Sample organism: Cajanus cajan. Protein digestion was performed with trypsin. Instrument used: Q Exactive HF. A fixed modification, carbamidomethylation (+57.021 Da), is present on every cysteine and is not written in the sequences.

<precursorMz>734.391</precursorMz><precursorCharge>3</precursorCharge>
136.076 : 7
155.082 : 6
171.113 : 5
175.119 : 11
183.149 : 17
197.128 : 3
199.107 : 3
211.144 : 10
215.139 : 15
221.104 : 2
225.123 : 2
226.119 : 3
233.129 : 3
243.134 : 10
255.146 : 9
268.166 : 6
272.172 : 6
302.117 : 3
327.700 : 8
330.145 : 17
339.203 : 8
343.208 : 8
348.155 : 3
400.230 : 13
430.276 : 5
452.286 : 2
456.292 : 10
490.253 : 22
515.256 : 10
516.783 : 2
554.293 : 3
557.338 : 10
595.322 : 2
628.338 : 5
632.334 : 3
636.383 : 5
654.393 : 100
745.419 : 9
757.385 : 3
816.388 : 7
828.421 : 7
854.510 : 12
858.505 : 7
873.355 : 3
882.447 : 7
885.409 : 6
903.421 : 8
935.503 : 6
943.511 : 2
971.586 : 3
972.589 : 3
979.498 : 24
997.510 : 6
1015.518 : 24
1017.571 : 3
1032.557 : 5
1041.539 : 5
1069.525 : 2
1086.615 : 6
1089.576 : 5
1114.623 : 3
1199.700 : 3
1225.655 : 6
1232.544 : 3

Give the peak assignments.
175.119 y1 +R, 272.172 y2 +P, 343.208 y3 +A, 456.292 y4 +I, 557.338 y5 +T, 654.393 y6 +P, 327.700 y6^2+, 854.510 y8 +SI, 1017.571 y9 +Y, 1114.623 y10 +P, 339.203 b4, 452.286 b5 +L, 255.146 y2-NH3, 636.383 y6-H2O, 1069.525 b11-H2O, 226.119 internal APG, 268.166 internal PGL, 330.145 internal SPY-H2O, 348.155 internal SPY, 554.293 internal PGLASQ, 136.076 immonium Y

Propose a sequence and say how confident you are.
{"IAPGLASQFDSPYSIPTIAPR": "confident, 99%"}

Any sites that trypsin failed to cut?
Zero.

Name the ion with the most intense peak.
You are looking at y6 at m/z 654.393, which corresponds to the last 6 residues (PTIAPR), charge 1+.